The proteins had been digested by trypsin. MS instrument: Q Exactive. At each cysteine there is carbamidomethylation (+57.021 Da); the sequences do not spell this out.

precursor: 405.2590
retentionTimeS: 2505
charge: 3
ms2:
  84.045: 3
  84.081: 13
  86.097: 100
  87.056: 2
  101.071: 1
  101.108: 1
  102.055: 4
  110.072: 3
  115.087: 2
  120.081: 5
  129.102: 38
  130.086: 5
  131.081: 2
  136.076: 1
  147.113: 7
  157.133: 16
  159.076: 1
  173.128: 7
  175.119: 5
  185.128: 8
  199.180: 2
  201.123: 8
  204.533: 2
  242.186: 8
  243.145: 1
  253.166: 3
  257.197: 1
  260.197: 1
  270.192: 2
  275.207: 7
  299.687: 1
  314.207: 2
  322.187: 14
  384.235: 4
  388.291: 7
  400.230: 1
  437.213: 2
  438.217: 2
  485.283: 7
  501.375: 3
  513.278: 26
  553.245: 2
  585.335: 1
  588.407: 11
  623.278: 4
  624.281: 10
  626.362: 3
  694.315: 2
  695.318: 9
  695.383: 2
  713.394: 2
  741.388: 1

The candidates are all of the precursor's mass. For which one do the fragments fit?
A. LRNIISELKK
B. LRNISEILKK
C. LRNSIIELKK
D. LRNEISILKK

D, peptide LRNEISILKK. Match counts for b and y ions: 5 for A, 7 for B, 5 for C and 10 for D.

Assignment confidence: 99%
Fragment assignments: {"84.045": "E-H2O immonium", "84.081": "K-NH3 immonium", "86.097": "L/I immonium", "87.056": "N immonium", "101.108": "K immonium", "102.055": "E immonium", "129.102": "y1-H2O", "130.086": "y1-NH3", "147.113": "y1", "173.128": "int(IS-CO)", "201.123": "int(IS)", "242.186": "int(LK)", "253.166": "b2-NH3", "257.197": "y2-H2O", "270.192": "b2", "275.207": "y2", "314.207": "int(ISI)", "384.235": "b3", "388.291": "y3", "485.283": "a4", "501.375": "y4", "513.278": "b4", "588.407": "y5", "626.362": "b5", "695.383": "b6-H2O", "713.394": "b6"}